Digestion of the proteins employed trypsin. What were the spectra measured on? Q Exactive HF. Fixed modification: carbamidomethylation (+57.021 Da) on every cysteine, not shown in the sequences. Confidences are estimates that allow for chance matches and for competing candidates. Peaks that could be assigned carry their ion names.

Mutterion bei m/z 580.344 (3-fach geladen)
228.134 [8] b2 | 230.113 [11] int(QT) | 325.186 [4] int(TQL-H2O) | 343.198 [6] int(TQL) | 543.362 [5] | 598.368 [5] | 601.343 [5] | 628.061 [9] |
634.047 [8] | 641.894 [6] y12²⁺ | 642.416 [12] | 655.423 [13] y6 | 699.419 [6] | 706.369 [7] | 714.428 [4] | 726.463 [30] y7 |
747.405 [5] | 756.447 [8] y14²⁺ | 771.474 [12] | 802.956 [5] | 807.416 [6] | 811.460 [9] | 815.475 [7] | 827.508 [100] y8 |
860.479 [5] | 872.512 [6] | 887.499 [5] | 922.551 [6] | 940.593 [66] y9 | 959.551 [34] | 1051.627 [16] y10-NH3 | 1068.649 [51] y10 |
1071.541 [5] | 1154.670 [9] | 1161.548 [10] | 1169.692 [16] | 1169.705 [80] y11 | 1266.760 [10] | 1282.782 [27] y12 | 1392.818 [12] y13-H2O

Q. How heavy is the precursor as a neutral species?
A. 1738.010 Da. Working: subtract the proton mass 1.00728 from the m/z, then multiply by 3.

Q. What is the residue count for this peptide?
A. Number of residues: 16.

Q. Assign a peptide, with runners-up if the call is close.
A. VQTQLTQLTAARPLAK
Confidence: near certain, 99%
Close rivals: n/a
Apparently also in the isolation window: VTSTEVLLAAR (2+, m/z 580.34): y5 543.362, y7 771.474, y8 872.512, y9 959.551